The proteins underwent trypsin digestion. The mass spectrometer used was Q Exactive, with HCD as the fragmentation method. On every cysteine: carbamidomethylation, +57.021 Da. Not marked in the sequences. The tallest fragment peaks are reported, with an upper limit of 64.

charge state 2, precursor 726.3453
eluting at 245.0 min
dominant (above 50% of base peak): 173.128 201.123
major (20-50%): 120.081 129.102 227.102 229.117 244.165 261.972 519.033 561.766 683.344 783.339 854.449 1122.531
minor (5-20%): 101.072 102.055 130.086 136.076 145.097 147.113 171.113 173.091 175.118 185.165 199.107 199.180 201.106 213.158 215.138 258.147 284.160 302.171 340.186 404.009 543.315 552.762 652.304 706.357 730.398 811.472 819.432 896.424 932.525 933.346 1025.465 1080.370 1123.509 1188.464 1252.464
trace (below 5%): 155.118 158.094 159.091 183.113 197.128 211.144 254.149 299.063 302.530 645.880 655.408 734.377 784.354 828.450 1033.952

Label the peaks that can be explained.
[(175.118, "y1 +R"), (652.304, "y5"), (783.339, "y6 +M"), (896.424, "y7 +I"), (1025.465, "y8 +E"), (561.766, "y9²⁺ +P"), (229.117, "b2 +DI"), (158.094, "y1-NH3"), (552.762, "y9-H2O²⁺"), (201.123, "a2"), (302.171, "a3"), (340.186, "internal-PEI"), (102.055, "E immonium"), (120.081, "F immonium")]

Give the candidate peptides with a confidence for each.
DITPEIMENSFR
Confidence: very high